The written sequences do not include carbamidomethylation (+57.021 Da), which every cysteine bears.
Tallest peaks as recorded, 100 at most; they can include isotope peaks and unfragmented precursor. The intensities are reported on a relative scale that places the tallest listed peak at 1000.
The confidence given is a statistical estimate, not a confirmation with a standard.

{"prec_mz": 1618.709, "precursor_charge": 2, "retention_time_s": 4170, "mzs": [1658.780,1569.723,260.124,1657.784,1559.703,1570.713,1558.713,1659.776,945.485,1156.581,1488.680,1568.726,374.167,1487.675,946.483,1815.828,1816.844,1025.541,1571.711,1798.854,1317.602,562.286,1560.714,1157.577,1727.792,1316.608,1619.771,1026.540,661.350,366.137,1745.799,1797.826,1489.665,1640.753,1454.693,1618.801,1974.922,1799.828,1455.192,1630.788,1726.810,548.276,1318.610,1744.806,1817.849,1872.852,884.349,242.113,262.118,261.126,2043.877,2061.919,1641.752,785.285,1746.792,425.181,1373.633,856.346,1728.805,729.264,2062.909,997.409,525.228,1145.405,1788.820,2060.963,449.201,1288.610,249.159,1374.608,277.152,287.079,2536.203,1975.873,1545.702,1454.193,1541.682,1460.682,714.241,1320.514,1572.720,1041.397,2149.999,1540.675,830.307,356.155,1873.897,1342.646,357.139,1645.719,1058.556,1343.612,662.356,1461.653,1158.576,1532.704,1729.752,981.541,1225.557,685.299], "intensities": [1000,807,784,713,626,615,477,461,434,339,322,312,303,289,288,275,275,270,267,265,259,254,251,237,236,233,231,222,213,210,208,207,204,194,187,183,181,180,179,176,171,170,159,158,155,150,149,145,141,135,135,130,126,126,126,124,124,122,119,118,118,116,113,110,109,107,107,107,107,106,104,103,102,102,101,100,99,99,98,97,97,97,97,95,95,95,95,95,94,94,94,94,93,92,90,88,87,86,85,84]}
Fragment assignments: y3 at 260.124; y4 at 374.167; b2 at 277.152; b5 at 562.286; b6 at 661.350; b9 at 1025.541; b10 at 1156.581; b11 at 1316.608; b12 at 1373.633; b13 at 1487.675; b14 at 1558.713; b15 at 1657.784; b16 at 1744.806; b17 at 1815.828; b18 at 1872.852; b20 at 2060.963; y3-18 at 242.113; y4-18 at 356.155; y4-17 at 357.139; b14-17 at 1541.682; b15-17 at 1640.753; b16-18 at 1726.810; b16-17 at 1727.792; b17-18 at 1797.826; a2 at 249.159; a11 at 1288.610; int. YFN at 425.181; int. YVDA at 449.201; y3 iso1 at 261.126; b6 iso1 at 662.356; b9 iso1 at 1026.540; b10 iso1 at 1157.577; b10 iso2 at 1158.576; b11 iso1 at 1317.602; b11 iso2 at 1318.610; b13 iso1 at 1488.680; b14 iso1 at 1559.703; b14 iso2 at 1560.714; b15-17 iso1 at 1641.752; b15 iso1 at 1658.780; b15 iso2 at 1659.776; b16-17 iso1 at 1728.805; b16 iso1 at 1745.799; b16 iso2 at 1746.792; b17 iso1 at 1816.844; b17 iso2 at 1817.849
Top candidate: IYVDAVINHMCGNAVSAGTSSTCGSYFNPGS (very strong)
Mods: only the fixed ones
Elemental formula: C136H206N38O48S3
Calculated monoisotopic mass: 3235.4009 Da
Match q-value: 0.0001
Precursor neutral mass: 3235.403 Da
Residues whose order the peaks leave open: I1-Y2, V3-A5, I7-H9, T19-S20, S21-F27, P29-S31

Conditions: Material from Homo sapiens was analysed. Saliva from people presenting with symptoms suggestive of tuberculosis was profiled by label-free shotgun proteomics to find candidate diagnostic protein biomarkers. Eleven confirmed TB cases were age-matched with eleven patients with other respiratory diseases, and pooled TB and non-TB samples were also run. Sample conditions: material: saliva. Proteolytic enzyme: trypsin. Instrument used: Q Exactive. Fragmentation used: HCD.